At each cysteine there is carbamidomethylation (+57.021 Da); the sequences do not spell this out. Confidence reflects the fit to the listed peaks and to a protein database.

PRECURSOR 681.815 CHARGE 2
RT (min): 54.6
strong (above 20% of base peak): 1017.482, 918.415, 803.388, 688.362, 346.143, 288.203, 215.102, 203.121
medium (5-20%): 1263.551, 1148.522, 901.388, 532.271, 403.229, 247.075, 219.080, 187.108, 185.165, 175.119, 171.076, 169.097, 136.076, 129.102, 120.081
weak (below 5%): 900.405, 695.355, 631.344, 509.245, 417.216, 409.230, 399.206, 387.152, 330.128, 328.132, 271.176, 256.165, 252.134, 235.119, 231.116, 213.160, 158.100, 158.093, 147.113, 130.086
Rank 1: VDMVN(+0.98)DGVEDLR
Posterior probability: 99%
Alternative assignments: n/a
Modified residues: deamidation on N5
Chemical formula: C55H91N15O23S
Calculated mass: 1361.6133 Da
Share of listed intensity explained: 86%
Cleavages seen: 11 of 11
Species: Homo sapiens
Precursor neutral mass: 1361.615 Da
Stretches of unproven order: none
Peak identities:
158.09: y1-NH3
175.12: y1
187.11: a2
203.12: int. MV-CO
215.10: b2
219.08: int. DM-CO
231.12: int. MV
247.08: int. DM
271.18: y2-NH3
288.20: y2
328.13: b3-H2O
330.13: int. VN(+0.98)D
346.14: b3
387.15: int. VN(+0.98)DG
403.23: y3
509.25: y9++
532.27: y4
631.34: y5
688.36: y6
803.39: y7
900.41: y8-H2O
901.39: y8-NH3
918.42: y8
1017.48: y9
1148.52: y10
1263.55: y11

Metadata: Material from Homo sapiens was analysed. Sample conditions: clinical group: histologically normal; time: adult; material: gallbladder; extract: basic reversed-phase peptide fractionation; method: basic reversed-phase fractionation, LTQ Orbitrap Elite; fraction: 14. Peptide fragmentation: HCD.